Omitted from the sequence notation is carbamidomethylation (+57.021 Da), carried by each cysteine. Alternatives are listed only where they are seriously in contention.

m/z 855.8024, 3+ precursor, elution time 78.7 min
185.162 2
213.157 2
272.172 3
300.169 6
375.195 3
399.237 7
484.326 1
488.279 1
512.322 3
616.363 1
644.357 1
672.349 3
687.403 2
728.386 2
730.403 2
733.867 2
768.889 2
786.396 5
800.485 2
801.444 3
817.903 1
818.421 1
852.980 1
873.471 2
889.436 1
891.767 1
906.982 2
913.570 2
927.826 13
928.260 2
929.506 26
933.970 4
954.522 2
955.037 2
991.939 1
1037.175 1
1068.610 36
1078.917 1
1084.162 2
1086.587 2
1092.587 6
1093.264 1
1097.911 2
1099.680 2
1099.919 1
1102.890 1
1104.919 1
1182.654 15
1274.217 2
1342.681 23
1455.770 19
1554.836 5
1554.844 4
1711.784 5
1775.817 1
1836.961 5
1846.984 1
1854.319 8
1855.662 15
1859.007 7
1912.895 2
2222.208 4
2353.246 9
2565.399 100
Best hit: IVMGGTVPGHTTDTVSVLLAEAVGIK
Match confidence: 0.90
Modifications: none | Calculated monoisotopic mass: 2564.3884 Da | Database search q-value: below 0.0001 | Observed mass: 2564.385 Da | Order not fixed by the main ion series: I1-V2, G4-V7, P8-V15, S16-V17, E21-K26
Fragment ions: {"2565.40": "precursor", "2353.25": "y(24)", "300.17": "y(6)-NH3²⁺", "2222.21": "y(23)", "687.40": "y(7)", "213.16": "b(2)", "913.57": "y(9)", "185.16": "a(2)", "800.49": "y(8)", "954.52": "y(19)²⁺", "1099.68": "y(11)", "733.87": "b(15)²⁺", "616.36": "y(6)", "817.90": "b(17)-H2O²⁺"}

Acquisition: Derived from Cuniculiplasma divulgatum. Sample conditions: strain: S5 (JCM 30642T); material: cells; medium: modified DSMZ medium 88. Protease: trypsin.